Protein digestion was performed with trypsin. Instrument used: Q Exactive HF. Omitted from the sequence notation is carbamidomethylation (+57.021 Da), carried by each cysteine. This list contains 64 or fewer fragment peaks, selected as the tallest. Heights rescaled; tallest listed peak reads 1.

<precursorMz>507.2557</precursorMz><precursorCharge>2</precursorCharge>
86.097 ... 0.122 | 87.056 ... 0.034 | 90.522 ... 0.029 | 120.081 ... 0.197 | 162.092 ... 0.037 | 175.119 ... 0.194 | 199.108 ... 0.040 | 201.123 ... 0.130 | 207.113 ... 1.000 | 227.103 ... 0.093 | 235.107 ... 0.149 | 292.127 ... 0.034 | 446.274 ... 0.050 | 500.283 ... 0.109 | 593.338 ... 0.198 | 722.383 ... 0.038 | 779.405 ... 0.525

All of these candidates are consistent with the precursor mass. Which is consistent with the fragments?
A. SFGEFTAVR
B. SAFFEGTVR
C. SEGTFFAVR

Option A. Ion types: b and y; matched: 7 for A, 1 for B and 1 for C.

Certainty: 0.99
What each peak is:
a2	207.113
y7	779.405
y5	593.338
imm. F	120.081
y1	175.119
b2	235.107
y4	446.274
y6	722.383
b3	292.127